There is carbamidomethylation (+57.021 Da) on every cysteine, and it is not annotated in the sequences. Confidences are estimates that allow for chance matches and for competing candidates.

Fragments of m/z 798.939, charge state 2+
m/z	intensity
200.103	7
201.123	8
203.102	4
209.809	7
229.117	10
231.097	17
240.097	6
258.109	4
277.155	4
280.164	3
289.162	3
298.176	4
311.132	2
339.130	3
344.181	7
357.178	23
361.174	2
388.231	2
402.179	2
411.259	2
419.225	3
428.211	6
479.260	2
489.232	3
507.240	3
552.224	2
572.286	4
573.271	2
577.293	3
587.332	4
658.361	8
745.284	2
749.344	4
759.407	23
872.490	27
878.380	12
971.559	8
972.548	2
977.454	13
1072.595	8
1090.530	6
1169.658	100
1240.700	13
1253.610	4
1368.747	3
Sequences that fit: {"VEQAPTVITAAQVNR": 0.99}
Chemical formula: C68H117N21O23
Explained intensity: 70%
Protein: Probable 2-phosphosulfolactate phosphatase (comB, B1XQ41)
Residues: 112-126
Order not fixed by the main ion series: V1-E2, A11-Q12, N14-R15
Fragment assignments:
1169.658 y(11)
872.490 y(8)
759.407 y(7)
357.178 b(3)
1240.700 y(12)
229.117 b(2)
658.361 y(6)
201.123 a(2)
1072.595 y(10)
971.559 y(9)
200.103 int(QA)
428.211 b(4)
240.097 int(EQ-H2O)
298.176 int(PTV)
587.332 y(5)
258.109 int(EQ)
280.164 int(PTV-H2O)
1368.747 y(13)
289.162 y(2)
411.259 int(PTVI)
388.231 y(3)

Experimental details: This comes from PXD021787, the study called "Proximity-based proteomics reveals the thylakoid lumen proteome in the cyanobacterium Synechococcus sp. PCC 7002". Species listed for the study: Synechococcus sp. and Picosynechococcus sp. PCC 7002. Recorded for this sample: strain: PCC 7002; material: cells; medium: A+ medium, 37 °C, continuous light; treatment: biotin-phenol 2.5 mM 30 min then H2O2 10 mM 1 min (APEX2 labelling); extract: streptavidin enrichment of biotinylated proteins, on-bead trypsin digest. The digestion used trypsin. Instrument of acquisition: Q Exactive HF-X. Where isotope peaks gave a fragment's charge, it was converted to its singly charged m/z.